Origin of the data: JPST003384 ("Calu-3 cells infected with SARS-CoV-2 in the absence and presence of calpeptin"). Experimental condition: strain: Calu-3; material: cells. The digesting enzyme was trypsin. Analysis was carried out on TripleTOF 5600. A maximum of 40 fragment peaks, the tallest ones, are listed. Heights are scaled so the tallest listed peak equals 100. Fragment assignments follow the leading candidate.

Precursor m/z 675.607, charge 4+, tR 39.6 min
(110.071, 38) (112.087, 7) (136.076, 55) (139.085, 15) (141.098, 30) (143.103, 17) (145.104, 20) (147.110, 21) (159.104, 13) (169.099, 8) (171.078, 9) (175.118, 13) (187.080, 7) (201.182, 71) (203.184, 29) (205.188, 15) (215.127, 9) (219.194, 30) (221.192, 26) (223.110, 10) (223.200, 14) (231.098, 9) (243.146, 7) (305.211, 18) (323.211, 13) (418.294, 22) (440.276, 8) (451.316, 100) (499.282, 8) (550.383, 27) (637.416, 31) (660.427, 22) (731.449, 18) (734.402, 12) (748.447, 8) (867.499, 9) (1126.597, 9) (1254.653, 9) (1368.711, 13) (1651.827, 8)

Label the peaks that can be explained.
{"451.316": "y1+ +K[iTRAQ8plex]", "550.383": "y2+ +V", "637.416": "y3+ +S", "867.499": "y5+ +TE", "418.294": "b1+ +[iTRAQ8plex]-L", "660.427": "b3+ +LE", "731.449": "b4+ +A", "499.282": "b6++ +HE", "1126.597": "b7+ +E", "1254.653": "b8+ +Q", "1368.711": "b9+ +N", "748.447": "y4-H2O+", "1651.827": "b12-H2O+", "231.098": "TE internal", "110.071": "Imm-H", "136.076": "Imm-Y", "305.211": "tag ion"}

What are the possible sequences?
[iTRAQ8plex]-LLEAHEEQNVDSYTESVK[iTRAQ8plex], 99%

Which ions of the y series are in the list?
y1, y2, y3 and y5.

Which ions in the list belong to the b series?
b1, b3, b4, b6, b7, b8 and b9.